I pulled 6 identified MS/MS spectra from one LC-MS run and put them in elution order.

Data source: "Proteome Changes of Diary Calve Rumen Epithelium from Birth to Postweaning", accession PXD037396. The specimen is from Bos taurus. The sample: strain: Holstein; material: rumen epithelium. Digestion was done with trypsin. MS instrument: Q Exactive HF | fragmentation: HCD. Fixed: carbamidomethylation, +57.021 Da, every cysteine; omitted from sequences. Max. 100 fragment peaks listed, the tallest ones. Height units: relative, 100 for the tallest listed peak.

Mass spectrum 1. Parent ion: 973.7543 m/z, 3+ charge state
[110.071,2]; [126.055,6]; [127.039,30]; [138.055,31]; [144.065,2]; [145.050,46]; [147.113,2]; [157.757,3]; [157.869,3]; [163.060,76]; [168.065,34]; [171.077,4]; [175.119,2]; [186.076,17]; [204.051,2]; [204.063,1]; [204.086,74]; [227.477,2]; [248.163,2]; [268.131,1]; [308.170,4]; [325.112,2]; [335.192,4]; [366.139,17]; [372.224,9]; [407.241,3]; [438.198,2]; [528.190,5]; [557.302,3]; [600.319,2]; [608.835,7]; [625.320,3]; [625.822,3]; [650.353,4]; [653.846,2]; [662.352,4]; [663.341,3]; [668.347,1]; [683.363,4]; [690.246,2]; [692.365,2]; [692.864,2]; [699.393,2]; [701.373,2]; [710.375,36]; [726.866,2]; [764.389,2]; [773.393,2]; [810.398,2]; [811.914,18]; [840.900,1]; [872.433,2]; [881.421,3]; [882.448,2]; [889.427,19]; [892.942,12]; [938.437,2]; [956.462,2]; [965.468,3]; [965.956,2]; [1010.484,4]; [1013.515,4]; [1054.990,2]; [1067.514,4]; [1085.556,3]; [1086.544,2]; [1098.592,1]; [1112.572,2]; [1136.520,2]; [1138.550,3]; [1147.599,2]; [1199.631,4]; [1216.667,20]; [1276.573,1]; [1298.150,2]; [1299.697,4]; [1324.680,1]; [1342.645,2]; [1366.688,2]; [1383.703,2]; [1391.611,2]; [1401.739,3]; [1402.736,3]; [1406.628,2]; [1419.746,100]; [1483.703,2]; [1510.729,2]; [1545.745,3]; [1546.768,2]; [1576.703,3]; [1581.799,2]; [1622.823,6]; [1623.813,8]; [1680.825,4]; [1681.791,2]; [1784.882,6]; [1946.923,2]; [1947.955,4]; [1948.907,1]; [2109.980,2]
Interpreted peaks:
  147.11 y1 +K
  248.16 y2 +T
  335.19 y3 +S
  308.17 b3 +LGH
  407.24 b4 +V
  668.35 b6 +NF
  1085.56 y10-18
  1086.54 y10-17
  650.35 b6-18
  138.06 HexNAc fragment
  144.07 HexNAc fragment
  168.07 HexNAc-2H2O
  186.08 HexNAc-H2O
  204.09 HexNAc
  366.14 HexHexNAc
  528.19 Hex2HexNAc
  608.84 Y0^2+
  710.38 Y1^2+
  811.91 Y2^2+
  892.94 Y3^2+
  1054.99 Y5^2+
  1216.67 Y0
  1419.75 Y1
  1622.82 Y2
  1784.88 Y3
  1946.92 Y4
  110.07 H immonium
  1623.81 Y2 13C
Candidate: LGHVN[Glycan:HexNAc2Hex8]FTISTK (prob. 90%)
Mods: an N-glycan of composition HexNAc2Hex8 on N5
Chemical formula: C119H195N17O66
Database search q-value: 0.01

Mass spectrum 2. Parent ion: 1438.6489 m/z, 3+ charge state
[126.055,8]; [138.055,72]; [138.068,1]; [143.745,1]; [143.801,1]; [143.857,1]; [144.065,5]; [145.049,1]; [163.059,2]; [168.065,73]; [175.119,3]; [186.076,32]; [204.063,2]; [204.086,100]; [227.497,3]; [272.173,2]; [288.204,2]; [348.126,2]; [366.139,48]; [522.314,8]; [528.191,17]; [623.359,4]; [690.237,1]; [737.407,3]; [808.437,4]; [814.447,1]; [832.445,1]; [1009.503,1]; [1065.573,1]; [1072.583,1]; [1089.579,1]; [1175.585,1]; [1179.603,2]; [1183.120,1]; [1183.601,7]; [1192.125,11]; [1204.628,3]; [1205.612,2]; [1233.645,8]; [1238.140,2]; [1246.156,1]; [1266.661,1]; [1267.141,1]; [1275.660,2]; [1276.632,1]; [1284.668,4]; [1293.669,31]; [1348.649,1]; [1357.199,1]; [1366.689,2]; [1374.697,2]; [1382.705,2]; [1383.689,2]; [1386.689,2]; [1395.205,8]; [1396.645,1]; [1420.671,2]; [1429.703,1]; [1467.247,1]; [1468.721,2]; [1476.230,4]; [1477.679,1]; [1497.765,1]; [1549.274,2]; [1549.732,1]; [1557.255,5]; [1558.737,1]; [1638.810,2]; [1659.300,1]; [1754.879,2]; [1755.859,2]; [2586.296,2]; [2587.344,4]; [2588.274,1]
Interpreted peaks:
  175.12 y1 +R
  288.20 y2 +L
  522.31 y4 +PH
  623.36 y5 +T
  737.41 y6 +N
  808.44 y7 +A
  1065.57 y10 +GSL
  1179.60 y11 +N
  832.45 b8
  1089.58 b11 +SAV
  1204.63 b12 +D
  1276.63 y12-18
  814.45 b8-18
  1072.58 b11-17
  138.06 HexNAc fragment
  144.07 HexNAc fragment
  168.07 HexNAc-2H2O
  186.08 HexNAc-H2O
  204.09 HexNAc
  366.14 HexHexNAc
  528.19 Hex2HexNAc
  1192.13 Y0^2+
  1293.67 Y1^2+
  1366.69 Y1+Fuc^2+
  1395.21 Y2^2+
  1476.23 Y3^2+
  1557.26 Y4^2+
  2586.30 Y1
Candidate: LGLSFNSISAVDN[Glycan:HexNAc4Hex6Fuc1]GSLANTPHLR (prob. 90%)
Mods: an N-glycan of composition HexNAc4Hex6Fuc1 on N13
Chemical formula: C177H289N35O88
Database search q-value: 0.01

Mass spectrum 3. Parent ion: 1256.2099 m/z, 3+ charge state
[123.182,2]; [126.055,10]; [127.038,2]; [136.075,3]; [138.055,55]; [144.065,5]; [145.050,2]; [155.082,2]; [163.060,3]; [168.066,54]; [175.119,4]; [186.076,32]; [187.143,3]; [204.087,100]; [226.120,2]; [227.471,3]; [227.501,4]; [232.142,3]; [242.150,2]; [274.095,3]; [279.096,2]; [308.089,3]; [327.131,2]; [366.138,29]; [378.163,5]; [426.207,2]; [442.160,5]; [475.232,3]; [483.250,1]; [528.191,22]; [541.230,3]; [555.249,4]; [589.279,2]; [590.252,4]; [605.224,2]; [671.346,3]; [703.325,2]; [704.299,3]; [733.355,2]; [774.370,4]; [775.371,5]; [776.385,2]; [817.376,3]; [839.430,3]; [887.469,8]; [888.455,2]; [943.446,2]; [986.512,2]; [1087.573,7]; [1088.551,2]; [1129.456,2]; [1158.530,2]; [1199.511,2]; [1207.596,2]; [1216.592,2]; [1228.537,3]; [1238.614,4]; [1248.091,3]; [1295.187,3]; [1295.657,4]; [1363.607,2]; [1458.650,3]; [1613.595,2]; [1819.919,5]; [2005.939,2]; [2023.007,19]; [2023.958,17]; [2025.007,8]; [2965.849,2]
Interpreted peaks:
  175.12 y1 +R
  232.14 y2 +G
  475.23 y4 +QD
  590.25 y5 +D
  703.33 y6 +I
  774.37 y7 +A
  887.47 y8 +L
  986.51 y9 +V
  1087.57 y10 +T
  733.36 b6
  817.38 b7-17
  138.06 HexNAc fragment
  144.07 HexNAc fragment
  168.07 HexNAc-2H2O
  186.08 HexNAc-H2O
  204.09 HexNAc
  366.14 HexHexNAc
  528.19 Hex2HexNAc
  1819.92 Y0
  2023.01 Y1
  136.08 Y immonium
Candidate: NDLYN[Glycan:HexNAc4Hex7]ITVLAIDQDGR (prob. 90%)
Mods: an N-glycan of composition HexNAc4Hex7 on N5
Chemical formula: C152H248N26O83
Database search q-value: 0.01

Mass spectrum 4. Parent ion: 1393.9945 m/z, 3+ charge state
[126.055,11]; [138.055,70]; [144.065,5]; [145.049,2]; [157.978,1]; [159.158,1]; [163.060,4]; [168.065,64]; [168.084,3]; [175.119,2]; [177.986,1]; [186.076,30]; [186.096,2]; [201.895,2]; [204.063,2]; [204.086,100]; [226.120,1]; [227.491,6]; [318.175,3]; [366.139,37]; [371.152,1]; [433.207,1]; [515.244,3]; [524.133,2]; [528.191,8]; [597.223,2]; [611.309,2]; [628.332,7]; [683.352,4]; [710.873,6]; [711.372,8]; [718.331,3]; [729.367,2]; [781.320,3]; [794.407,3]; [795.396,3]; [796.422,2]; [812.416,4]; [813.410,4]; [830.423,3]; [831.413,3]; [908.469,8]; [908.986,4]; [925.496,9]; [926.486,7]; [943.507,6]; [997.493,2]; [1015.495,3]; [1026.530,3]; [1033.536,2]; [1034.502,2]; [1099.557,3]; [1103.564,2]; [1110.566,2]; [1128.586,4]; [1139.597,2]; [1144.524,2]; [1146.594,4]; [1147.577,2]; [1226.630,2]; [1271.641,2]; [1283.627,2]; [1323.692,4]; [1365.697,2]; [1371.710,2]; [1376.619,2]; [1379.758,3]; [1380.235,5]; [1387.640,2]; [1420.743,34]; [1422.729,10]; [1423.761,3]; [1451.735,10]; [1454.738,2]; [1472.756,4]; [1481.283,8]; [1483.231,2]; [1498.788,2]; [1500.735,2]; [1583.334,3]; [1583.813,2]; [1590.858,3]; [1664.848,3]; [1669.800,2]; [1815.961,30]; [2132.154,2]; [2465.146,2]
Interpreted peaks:
  318.18 y3 +GNK
  433.21 y4 +D
  683.35 y6 +HL
  796.42 y7 +L
  1026.53 y9 +TE
  1139.60 y10 +L
  1226.63 y11 +S
  1323.69 y12 +P
  1420.74 y13 +P
  710.87 y13^2+
  1590.86 y15 +GL
  1815.96 y17 +PQ
  908.47 y17^2+
  515.24 b5
  628.33 b6 +I
  729.37 b7 +T
  830.42 b8 +T
  943.51 b9 +I
  611.31 b6-17
  711.37 b7-18
  812.42 b8-18
  813.41 b8-17
  925.50 b9-18
  926.49 b9-17
  138.06 HexNAc fragment
  144.07 HexNAc fragment
  168.07 HexNAc-2H2O
  186.08 HexNAc-H2O
  204.09 HexNAc
  366.14 HexHexNAc
  528.19 Hex2HexNAc
  1379.76 Y0^2+
  1481.28 Y1^2+
  226.12 PQ internal
Candidate: IADTN[Glycan:HexNAc3Hex5]ITTIPQGLPPSLTELHLDGNK with an M+2 precursor (prob. 90%)
Mods: an N-glycan of composition HexNAc3Hex5 on N5
Chemical formula: C175H289N35O81
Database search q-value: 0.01

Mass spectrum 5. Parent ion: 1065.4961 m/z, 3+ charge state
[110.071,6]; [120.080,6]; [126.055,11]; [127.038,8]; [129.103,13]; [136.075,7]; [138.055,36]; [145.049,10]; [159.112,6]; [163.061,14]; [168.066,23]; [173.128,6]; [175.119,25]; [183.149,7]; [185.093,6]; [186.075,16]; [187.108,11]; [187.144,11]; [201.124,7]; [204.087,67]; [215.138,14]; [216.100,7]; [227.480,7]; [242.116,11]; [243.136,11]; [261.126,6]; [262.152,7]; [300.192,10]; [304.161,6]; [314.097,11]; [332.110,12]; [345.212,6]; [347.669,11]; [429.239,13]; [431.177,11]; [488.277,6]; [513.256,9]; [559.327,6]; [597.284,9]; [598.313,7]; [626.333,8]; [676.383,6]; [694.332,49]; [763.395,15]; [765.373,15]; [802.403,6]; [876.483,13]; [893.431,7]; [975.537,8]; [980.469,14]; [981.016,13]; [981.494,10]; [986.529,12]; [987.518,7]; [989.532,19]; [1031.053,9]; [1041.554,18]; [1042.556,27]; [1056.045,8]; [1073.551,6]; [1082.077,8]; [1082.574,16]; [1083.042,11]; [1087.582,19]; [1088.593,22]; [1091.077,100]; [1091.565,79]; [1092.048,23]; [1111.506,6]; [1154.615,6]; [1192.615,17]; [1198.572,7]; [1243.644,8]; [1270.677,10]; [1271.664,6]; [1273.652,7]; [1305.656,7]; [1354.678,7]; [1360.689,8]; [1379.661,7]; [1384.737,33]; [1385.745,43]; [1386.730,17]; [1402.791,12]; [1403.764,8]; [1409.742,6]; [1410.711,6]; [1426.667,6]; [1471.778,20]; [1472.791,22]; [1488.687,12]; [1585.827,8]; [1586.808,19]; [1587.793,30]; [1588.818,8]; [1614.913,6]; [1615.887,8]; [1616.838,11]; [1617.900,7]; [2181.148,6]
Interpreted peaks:
  175.12 y1 +R
  513.26 y4 +SHN
  626.33 y5 +L
  763.40 y6 +H
  876.48 y7 +L
  975.54 y8 +V
  488.28 y8^2+
  1402.79 y12
  1385.75 y12-17
  138.06 HexNAc fragment
  168.07 HexNAc-2H2O
  186.08 HexNAc-H2O
  204.09 HexNAc
  989.53 Y0^2+
  1091.08 Y1^2+
  1192.62 Y2^2+
  1273.65 Y3^2+
  1354.68 Y4^2+
  2181.15 Y1
  110.07 H immonium
  120.08 F immonium
Candidate: NSFN[Glycan:HexNAc2Hex5]ISNLLVLHLSHNR (prob. 90%)
Mods: an N-glycan of composition HexNAc2Hex5 on N4
Chemical formula: C133H216N30O60
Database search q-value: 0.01

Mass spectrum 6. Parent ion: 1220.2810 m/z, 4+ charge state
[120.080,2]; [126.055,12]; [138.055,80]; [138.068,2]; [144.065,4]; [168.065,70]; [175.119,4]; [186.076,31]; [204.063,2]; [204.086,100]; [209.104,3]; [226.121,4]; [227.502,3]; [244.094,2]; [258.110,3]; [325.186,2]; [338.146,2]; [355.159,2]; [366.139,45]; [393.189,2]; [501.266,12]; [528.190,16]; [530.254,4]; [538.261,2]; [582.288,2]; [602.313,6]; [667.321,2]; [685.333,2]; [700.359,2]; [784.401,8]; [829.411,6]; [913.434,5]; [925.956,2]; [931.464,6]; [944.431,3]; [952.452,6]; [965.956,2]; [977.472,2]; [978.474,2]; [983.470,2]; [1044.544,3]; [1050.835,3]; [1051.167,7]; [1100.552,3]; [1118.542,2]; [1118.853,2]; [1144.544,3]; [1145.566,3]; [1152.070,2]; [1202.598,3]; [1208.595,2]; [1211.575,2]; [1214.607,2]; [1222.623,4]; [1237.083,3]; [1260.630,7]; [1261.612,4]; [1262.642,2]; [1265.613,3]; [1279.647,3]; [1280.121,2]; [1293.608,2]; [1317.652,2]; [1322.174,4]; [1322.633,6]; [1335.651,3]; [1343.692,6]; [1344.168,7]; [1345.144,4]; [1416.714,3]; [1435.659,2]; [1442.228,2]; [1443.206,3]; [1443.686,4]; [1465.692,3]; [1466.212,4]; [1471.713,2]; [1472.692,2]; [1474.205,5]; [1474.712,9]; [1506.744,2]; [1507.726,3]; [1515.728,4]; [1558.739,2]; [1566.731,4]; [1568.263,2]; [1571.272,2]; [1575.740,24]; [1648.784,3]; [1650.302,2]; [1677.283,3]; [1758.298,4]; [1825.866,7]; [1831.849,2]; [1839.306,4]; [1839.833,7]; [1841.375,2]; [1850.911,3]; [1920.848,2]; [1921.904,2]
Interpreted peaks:
  175.12 y1 +R
  393.19 y3 +SM
  530.25 y4 +H
  700.36 y6 +AV
  829.41 y7 +E
  944.43 y8 +D
  1144.54 y10 +SL
  209.10 b2 +HA
  338.15 b3 +E
  226.12 b4^2+ +L
  538.26 b5 +S
  685.33 b6 +F
  784.40 b7 +V
  931.46 b8 +F
  1044.54 b9 +L
  1260.63 b11 +TD
  1317.65 b12 +G
  1416.71 b13 +V
  667.32 b6-18
  138.06 HexNAc fragment
  144.07 HexNAc fragment
  168.07 HexNAc-2H2O
  186.08 HexNAc-H2O
  204.09 HexNAc
  366.14 HexHexNAc
  528.19 Hex2HexNAc
  1050.84 Y1^3+
  1118.54 Y2^3+
  1474.21 Y0^2+
  1575.74 Y1^2+
  1648.78 Y1+Fuc^2+
  1677.28 Y2^2+
  1758.30 Y3^2+
  1839.31 Y4^2+
  120.08 F immonium
  1051.17 Y1^3+ 13C
  1474.71 Y0^2+ 13C
Candidate: HAELSFVFLTDGVTGN[Glycan:HexNAc4Hex6Fuc1]DSLDEAVHSMR (prob. 90%)
Mods: an N-glycan of composition HexNAc4Hex6Fuc1 on N16
Chemical formula: C201H317N39O98S
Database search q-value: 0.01